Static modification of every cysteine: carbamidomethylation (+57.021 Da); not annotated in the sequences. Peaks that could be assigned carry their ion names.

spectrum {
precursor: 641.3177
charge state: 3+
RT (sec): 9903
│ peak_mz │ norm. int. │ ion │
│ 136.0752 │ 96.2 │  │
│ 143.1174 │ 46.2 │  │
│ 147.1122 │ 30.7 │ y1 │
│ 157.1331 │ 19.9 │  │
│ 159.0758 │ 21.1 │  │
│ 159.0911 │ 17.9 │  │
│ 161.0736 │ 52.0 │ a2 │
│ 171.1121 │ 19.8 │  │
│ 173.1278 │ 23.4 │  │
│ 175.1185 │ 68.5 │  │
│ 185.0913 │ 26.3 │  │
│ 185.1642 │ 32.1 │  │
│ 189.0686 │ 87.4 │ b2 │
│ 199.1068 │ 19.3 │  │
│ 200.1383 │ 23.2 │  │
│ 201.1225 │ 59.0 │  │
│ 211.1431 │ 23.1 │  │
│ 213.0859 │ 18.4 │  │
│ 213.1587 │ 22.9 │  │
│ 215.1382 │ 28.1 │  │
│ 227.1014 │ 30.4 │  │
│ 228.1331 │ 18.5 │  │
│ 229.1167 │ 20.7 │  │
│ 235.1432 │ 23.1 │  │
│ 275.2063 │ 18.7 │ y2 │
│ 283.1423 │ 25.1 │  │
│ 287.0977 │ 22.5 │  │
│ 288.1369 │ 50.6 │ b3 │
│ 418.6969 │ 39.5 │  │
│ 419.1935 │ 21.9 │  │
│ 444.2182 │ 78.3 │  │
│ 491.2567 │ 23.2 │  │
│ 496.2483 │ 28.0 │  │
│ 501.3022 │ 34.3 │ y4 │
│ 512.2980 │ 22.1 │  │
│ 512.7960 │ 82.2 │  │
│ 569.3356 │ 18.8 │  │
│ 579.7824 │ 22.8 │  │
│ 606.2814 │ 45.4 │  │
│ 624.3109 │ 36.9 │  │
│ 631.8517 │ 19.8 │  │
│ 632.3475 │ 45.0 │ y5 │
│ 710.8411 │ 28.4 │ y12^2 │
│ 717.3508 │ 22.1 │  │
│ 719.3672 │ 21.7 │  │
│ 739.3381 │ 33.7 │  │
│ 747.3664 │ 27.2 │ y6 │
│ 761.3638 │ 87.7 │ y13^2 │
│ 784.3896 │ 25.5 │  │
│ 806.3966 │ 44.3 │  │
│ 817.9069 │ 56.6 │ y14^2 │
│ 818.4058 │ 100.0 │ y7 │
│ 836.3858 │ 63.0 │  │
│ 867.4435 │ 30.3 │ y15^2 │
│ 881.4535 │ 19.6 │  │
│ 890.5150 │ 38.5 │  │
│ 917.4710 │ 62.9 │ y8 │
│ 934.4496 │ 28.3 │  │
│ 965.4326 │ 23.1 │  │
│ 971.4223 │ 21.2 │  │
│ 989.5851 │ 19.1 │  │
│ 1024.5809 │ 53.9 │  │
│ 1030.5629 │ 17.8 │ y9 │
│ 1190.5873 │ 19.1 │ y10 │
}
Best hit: GMVLTTECIVADMPEKK [confident, 99%]
Mods: only the fixed ones
Elemental formula: C81H140N20O27S3
Explained intensity: 32%
Backbone bonds with an ion: 13 of 16
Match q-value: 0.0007
Measured neutral mass: 1920.931 Da
Residues whose order the peaks leave open: G1-M2, T6-E7, P14-E15

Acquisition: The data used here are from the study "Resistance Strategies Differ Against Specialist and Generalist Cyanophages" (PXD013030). The sample: organism: Synechococcus; treatment: cyanophage infection. Cleavage enzyme: trypsin. Which instrument and fragmentation? Q Exactive and HCD.